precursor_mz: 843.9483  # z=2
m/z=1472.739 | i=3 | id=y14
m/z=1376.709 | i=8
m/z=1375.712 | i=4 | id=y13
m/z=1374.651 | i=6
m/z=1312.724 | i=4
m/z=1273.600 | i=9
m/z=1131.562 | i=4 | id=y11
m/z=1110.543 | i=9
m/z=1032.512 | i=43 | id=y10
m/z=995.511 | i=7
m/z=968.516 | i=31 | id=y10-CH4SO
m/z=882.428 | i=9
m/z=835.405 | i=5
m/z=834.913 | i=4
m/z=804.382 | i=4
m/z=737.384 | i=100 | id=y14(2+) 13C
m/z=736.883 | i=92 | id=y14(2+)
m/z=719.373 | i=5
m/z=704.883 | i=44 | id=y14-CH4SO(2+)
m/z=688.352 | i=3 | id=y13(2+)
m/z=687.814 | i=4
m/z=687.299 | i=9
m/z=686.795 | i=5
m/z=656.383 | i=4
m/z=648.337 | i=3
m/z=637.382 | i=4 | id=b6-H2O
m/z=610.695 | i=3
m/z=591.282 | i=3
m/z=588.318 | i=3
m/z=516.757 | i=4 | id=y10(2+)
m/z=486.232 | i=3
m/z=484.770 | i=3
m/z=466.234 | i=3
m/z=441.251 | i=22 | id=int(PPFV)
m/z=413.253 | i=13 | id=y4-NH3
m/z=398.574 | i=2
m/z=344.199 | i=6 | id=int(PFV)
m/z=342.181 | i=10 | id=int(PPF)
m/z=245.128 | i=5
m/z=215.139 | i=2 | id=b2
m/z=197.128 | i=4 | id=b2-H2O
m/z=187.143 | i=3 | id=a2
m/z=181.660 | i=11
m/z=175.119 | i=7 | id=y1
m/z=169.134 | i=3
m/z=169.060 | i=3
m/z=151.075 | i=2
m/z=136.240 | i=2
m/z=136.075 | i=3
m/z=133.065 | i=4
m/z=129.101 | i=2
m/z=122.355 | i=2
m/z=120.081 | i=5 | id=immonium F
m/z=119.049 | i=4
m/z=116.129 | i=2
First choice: LTPPFVPGM[Oxidation]ETAGVVR
Est. probability: 90%
Runners-up: none
Modifications: oxidation on M9
Formula: C76H123N19O22S
Cleavages seen: 5 of 15
Stretches of unproven order: L1-T2, P4-F5, P7-V15
Apparently also in the isolation window: GQETYDIYMHYLR/2 at m/z 844.89, with y6 882.428, y7 995.511, y8 1110.543, y9 1273.600, y10 1374.651

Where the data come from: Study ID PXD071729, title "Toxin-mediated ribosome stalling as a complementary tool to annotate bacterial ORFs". Sample source (organism): Mycobacterium tuberculosis H37Rv. Protease: trypsin. The mass spectrometer was Orbitrap Eclipse.